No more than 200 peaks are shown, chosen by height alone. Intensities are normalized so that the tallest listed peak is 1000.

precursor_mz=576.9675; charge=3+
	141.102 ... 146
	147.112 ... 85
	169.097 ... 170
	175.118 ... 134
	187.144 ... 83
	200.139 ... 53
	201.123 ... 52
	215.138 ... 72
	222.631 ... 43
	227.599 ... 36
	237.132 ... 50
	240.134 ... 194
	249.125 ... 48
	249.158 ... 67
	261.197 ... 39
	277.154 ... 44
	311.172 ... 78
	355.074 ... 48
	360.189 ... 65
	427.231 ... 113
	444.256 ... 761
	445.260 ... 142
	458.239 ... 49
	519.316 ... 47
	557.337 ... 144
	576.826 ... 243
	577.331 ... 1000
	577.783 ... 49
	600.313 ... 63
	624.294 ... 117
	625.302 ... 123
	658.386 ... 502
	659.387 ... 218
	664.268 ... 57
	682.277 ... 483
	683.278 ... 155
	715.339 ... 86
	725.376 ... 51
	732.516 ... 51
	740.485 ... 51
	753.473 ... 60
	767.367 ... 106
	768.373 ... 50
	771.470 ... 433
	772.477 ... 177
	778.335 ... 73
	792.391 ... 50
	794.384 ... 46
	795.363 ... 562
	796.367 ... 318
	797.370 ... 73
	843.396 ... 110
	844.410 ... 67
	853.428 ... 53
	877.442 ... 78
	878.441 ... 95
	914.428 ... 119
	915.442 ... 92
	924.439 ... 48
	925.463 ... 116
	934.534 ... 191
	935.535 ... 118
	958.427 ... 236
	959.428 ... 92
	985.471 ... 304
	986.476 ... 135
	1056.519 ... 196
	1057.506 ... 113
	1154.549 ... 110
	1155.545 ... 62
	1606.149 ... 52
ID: HVDDTNLYLTIPTAR
Estimated confidence: 99%
Mods: none
Molecular formula: C76H121N21O25
Share of listed intensity explained: 55%
Organism: Homo sapiens
Observed mass: 1727.881 Da
Residues the ladder does not order: H1-V2, D3-N6, P12-A14
Peaks accounted for: y1 (175.118); int. LT-CO (187.144); int. LT (215.138); y4^2 (222.631); b2 (237.132); int. LY-CO (249.158); int. LY (277.154); y4-NH3 (427.231); y4 (444.256); y4 isotope (445.260); y5 (557.337); y6 (658.386); y6 isotope (659.387); b6-H2O (664.268); b6 (682.277); b6 isotope (683.278); a7 (767.367); a7 isotope (768.373); y7 (771.470); y7 isotope (772.477); b7-NH3 (778.335); b7 (795.363); b7 isotope (796.367); b7 2nd isotope (797.370); y8 (934.534); y8 isotope (935.535); b8 (958.427); b8 isotope (959.428); b10-H2O (1154.549); b10-H2O isotope (1155.545)

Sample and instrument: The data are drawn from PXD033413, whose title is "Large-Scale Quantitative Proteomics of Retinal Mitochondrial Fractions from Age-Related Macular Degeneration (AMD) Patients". The sample was prepared from Homo sapiens. Conditions of this sample: material: retinal pigment epithelium, organelle-enriched fraction; clinical group: early AMD (Minnesota Grading System stage 2). Protein cleavage by trypsin. The instrument was Orbitrap Fusion Lumos.